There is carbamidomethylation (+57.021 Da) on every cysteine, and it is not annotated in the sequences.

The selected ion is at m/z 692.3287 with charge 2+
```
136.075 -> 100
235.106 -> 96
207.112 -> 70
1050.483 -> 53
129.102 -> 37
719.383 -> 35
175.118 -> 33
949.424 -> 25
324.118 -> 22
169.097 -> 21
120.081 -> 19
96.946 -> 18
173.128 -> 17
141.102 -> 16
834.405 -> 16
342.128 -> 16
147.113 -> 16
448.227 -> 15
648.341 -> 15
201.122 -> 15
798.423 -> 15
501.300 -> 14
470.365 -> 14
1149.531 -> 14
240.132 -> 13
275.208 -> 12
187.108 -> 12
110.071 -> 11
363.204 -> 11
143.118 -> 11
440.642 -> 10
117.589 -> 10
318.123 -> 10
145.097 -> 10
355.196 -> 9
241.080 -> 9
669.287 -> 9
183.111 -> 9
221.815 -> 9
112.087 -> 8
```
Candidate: YAVTDDASILCR (high)
Chemical formula: C58H94N16O21S
Theoretical neutral mass: 1382.6500 Da
Explained intensity: 61%
From protein: Oxidoreductase domain protein (NITMOv2_3407, A0A0K2GG17)
Protein's organism: Nitrospira moscoviensis
Matched peaks:
mz,ion
112.087,Imm-R-NH3
136.075,Imm-Y
173.128,internal VT-CO
175.118,y1
183.111,internal VT-H2O
201.122,internal VT
207.112,a2
235.106,b2
318.123,y2-NH3
448.227,y3
648.341,y5
719.383,y6
834.405,y7
949.424,y8
1050.483,y9
1149.531,y10

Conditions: Sample organism: Nitrospira moscoviensis. Sample conditions: run type: fraction series; strain: M-1; genome: NZ_CP011801.1; material: cells; medium: NOB mineral salts medium with nitrite; setting: membrane bioreactor, steady state; extract: soluble protein fraction, high pH reversed-phase fractionated; fraction: high pH fraction 3. The protease here was trypsin. MS instrument: Q Exactive.